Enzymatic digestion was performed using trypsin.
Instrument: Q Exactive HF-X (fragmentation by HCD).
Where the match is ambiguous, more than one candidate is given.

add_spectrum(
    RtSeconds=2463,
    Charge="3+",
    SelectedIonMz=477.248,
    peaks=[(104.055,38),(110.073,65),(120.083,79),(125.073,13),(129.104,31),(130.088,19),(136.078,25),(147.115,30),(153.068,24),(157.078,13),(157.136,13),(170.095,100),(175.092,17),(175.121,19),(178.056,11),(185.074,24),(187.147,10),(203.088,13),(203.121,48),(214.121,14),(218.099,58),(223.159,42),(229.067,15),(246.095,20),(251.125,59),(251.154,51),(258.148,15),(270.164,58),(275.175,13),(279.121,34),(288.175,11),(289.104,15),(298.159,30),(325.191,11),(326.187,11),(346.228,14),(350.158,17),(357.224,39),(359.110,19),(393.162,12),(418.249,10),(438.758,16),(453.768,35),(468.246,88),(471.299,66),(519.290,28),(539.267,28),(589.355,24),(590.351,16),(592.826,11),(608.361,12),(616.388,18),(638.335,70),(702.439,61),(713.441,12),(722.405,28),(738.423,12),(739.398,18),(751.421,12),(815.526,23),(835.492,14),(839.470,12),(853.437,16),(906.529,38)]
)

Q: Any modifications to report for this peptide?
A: No reportable modification.

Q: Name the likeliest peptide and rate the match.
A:
#1 NMFMAINHPVQK (very strong, 99%)

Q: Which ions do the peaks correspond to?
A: immonium M (104.055), immonium H (110.073), immonium F (120.083), y1-H2O (129.104), y1-NH3 (130.088), y1 (147.115), a2 (218.099), b2-NH3 (229.067), b2 (246.095), y2-NH3 (258.148), y2 (275.175), internal PVQ (325.191), internal FMA (350.158), b3 (393.162), y7^2 (418.249), y8^2 (453.768), y4 (471.299), y9^2 (519.290), y10^2 (592.826), y5 (608.361), y6 (722.405), y7 (835.492), y8 (906.529)

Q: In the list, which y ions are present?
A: y1, y2, y4, y5, y6, y7, y8, y9 and y10.

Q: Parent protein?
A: Pseudouridine synthase (MX635_04115, A0AAW8R9C4, Carnobacterium divergens), residues 192 to 203 (other genes whose proteins hold it: 1).